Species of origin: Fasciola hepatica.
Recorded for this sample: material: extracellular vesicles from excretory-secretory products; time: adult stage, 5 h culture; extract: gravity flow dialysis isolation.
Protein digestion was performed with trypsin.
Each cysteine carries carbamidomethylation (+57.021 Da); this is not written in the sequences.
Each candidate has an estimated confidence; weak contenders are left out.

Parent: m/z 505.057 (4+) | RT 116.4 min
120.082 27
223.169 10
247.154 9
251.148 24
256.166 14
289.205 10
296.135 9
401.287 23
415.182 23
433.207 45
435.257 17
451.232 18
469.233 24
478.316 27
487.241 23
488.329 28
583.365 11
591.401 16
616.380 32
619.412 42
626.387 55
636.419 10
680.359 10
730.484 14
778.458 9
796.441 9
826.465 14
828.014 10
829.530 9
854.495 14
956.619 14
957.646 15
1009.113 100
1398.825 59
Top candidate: IHLAALFSAHKVLQSLLR
P(correct): 90%
Elemental formula: C94H157N27O22; Calculated mass: 2016.1996 Da; Matched intensity: 49%; Bonds covered: 6 of 17; Protein: Transient receptor potential cation channel subfamily M member 2 (D915_001139, A0A4E0RJQ9); Taxon: Fasciola hepatica; Observed mass: 2016.199 Da; Order not fixed by the main ion series: I1-H2, L3-L6, S8-H10, K11-L13, Q14-S15, L16-R18
Identified fragments:
| m/z | ion |
|---|---|
| 401.287 | y3 +LLR |
| 616.380 | y5 +QS |
| 956.619 | y8 +KVL |
| 626.387 | y11^2+ +SAH |
| 1398.825 | y12 +F |
| 251.148 | b2 +IH |
| 1009.113 | precursor^2+ |
| 256.166 | internal-LAA |
| 296.135 | internal-SAH |
| 478.316 | internal-HKVL |
| 120.082 | imm. F |